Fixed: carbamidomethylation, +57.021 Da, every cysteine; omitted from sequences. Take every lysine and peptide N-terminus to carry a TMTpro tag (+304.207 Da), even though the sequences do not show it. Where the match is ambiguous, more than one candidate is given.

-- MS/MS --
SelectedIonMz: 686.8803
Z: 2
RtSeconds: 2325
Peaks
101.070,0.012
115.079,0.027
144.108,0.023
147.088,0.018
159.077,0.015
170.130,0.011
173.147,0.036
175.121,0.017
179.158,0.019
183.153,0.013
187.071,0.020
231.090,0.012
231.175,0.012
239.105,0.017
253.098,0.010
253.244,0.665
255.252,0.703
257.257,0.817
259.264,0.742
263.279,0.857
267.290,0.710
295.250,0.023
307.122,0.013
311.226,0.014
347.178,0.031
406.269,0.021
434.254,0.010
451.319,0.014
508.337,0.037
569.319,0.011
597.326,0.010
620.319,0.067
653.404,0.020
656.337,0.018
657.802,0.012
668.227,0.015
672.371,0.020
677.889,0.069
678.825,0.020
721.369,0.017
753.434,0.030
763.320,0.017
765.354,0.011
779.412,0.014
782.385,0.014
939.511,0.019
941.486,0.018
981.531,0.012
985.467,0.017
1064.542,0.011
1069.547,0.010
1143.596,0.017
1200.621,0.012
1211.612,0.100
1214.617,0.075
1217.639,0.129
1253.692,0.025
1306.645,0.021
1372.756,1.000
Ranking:
* EGETGSGK (tentative)
Fragment ions: 406.269 is a1+, 434.254 is b1+, 451.319 is y1+, 508.337 is y2+, 620.319 is b3+, 677.889 is p-H2O++, 721.369 is b4+, 753.434 is y5+, 939.511 is y7+, 1372.756 is p+

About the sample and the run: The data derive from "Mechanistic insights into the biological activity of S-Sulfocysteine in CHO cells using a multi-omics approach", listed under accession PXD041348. Source organism: Cricetulus griseus. The sample: run type: fraction series; strain: CHO-K1 GS; material: cells; extract: tryptic peptides, high pH reversed-phase fraction; fraction: fraction 1. Digestion: trypsin. Spectra from timsTOF Pro.